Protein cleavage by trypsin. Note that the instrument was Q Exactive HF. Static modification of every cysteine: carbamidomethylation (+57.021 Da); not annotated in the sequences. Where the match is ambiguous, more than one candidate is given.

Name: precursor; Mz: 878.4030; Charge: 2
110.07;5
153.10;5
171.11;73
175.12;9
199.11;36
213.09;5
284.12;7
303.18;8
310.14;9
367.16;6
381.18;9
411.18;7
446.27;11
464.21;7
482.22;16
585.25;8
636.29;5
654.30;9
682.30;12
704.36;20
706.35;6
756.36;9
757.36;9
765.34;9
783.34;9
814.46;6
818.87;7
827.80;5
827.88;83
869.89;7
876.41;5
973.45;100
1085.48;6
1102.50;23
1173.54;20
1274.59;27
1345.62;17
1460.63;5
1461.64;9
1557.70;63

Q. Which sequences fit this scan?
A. TPPDATAEPGDEEAVTR
Confidence: near certain
Next best: none found

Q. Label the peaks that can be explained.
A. 175.12 is y1; 446.27 is y4; 704.36 is y6; 876.41 is y8; 973.45 is y9; 1102.50 is y10; 1173.54 is y11; 1274.59 is y12; 1345.62 is y13; 1460.63 is y14; 1557.70 is y15; 827.88 is y16(2+); 199.11 is b2; 411.18 is b4; 482.22 is b5; 654.30 is b7; 783.34 is b8; 1085.48 is y10-NH3; 818.87 is y16-H2O(2+); 464.21 is b5-H2O; 636.29 is b7-H2O; 765.34 is b8-H2O; 171.11 is a2; 869.89 is precursor-NH3(2+); 213.09 is int(PD); 284.12 is int(PDA); 310.14 is int(PPD); 381.18 is int(PPDA); 585.25 is int(PDATAE)

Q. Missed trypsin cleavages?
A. No, none.

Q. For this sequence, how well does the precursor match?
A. The calculated m/z is 878.4052, so the error is -2.5 ppm.

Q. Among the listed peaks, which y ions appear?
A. y1, y4, y6, y8, y9, y10, y11, y12, y13, y14, y15 and y16.

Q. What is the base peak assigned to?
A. The identity of the m/z 973.45 peak is y9: the last 9 residues (PGDEEAVTR), charge 1+.